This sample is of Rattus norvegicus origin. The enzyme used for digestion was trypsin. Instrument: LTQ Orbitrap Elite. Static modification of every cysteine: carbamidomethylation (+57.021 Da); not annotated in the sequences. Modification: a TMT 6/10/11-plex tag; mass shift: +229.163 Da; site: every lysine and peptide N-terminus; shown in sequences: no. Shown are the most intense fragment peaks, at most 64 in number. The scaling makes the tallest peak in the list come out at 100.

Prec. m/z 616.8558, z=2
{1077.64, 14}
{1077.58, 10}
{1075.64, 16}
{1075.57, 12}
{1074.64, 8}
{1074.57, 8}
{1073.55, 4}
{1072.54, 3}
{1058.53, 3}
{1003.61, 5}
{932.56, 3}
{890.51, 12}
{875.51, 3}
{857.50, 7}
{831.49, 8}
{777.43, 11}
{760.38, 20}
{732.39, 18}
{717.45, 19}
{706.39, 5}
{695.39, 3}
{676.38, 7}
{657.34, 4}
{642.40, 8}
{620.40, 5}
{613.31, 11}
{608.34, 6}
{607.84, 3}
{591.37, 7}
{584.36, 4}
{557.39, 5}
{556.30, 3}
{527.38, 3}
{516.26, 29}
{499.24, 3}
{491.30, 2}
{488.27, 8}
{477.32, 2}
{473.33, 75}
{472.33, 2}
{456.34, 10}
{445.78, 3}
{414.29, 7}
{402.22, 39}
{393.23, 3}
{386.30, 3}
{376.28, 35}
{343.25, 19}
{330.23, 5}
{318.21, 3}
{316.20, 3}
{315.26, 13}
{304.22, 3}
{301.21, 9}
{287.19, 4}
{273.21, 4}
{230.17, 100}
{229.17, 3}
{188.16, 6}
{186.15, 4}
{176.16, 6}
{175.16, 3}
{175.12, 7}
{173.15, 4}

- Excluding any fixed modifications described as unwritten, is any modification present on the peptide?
  No, none to report.

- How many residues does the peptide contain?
  7 residues long.

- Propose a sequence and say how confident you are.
  GDNPFPK [99%]

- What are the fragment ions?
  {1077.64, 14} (unassigned)
{1077.58, 10} (unassigned)
{1075.64, 16} (unassigned)
{1075.57, 12} (unassigned)
{1074.64, 8} (unassigned)
{1074.57, 8} (unassigned)
{1073.55, 4} (unassigned)
{1072.54, 3} (unassigned)
{1058.53, 3} (unassigned)
{1003.61, 5} (unassigned)
{932.56, 3} (unassigned)
{890.51, 12} (unassigned)
{875.51, 3} (unassigned)
{857.50, 7} (unassigned)
{831.49, 8} (y5+)
{777.43, 11} (unassigned)
{760.38, 20} (b5+)
{732.39, 18} (a5+)
{717.45, 19} (y4+)
{706.39, 5} (unassigned)
{695.39, 3} (unassigned)
{676.38, 7} (unassigned)
{657.34, 4} (unassigned)
{642.40, 8} (unassigned)
{620.40, 5} (y3+)
{613.31, 11} (b4+)
{608.34, 6} (precursor-NH3++)
{607.84, 3} (unassigned)
{591.37, 7} (unassigned)
{584.36, 4} (unassigned)
{557.39, 5} (unassigned)
{556.30, 3} (unassigned)
{527.38, 3} (unassigned)
{516.26, 29} (b3+)
{499.24, 3} (b3-NH3+)
{491.30, 2} (unassigned)
{488.27, 8} (a3+)
{477.32, 2} (unassigned)
{473.33, 75} (y2+)
{472.33, 2} (unassigned)
{456.34, 10} (unassigned)
{445.78, 3} (unassigned)
{414.29, 7} (unassigned)
{402.22, 39} (b2+)
{393.23, 3} (unassigned)
{386.30, 3} (unassigned)
{376.28, 35} (y1+)
{343.25, 19} (unassigned)
{330.23, 5} (unassigned)
{318.21, 3} (unassigned)
{316.20, 3} (unassigned)
{315.26, 13} (unassigned)
{304.22, 3} (unassigned)
{301.21, 9} (unassigned)
{287.19, 4} (b1+)
{273.21, 4} (unassigned)
{230.17, 100} (tag ion)
{229.17, 3} (unassigned)
{188.16, 6} (unassigned)
{186.15, 4} (unassigned)
{176.16, 6} (unassigned)
{175.16, 3} (unassigned)
{175.12, 7} (unassigned)
{173.15, 4} (unassigned)

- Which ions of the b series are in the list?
  b1, b2, b3, b4 and b5.

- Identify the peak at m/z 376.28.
  The ion y1+ gives the peak at m/z 376.28; it corresponds to the last residue (K), charge 1+.